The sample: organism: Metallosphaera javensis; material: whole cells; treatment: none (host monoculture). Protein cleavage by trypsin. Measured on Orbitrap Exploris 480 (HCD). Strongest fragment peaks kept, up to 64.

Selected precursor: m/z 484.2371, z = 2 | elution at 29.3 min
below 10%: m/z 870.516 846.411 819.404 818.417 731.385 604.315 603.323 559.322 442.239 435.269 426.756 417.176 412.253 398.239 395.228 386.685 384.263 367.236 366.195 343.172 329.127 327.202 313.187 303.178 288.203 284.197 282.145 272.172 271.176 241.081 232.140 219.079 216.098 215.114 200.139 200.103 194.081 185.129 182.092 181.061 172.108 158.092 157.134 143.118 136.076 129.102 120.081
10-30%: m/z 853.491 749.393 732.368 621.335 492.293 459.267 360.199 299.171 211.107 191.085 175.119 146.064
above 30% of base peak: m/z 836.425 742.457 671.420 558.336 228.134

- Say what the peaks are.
  175.119 y1 | 288.203 y2 | 435.269 y3 | 492.293 y4 | 621.335 y5 | 749.393 y6 | 836.425 y7 | 219.079 b2 | 158.092 y1-NH3 | 271.176 y2-NH3 | 603.323 y5-H2O | 731.385 y6-H2O | 732.368 y6-NH3 | 366.195 y6-H2O++ | 818.417 y7-H2O | 819.404 y7-NH3 | 329.127 b3-H2O | 191.085 a2 | 120.081 immonium F

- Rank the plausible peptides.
  - MSQEGFIR [99%]

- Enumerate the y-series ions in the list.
  y1, y2, y3, y4, y5, y6 and y7.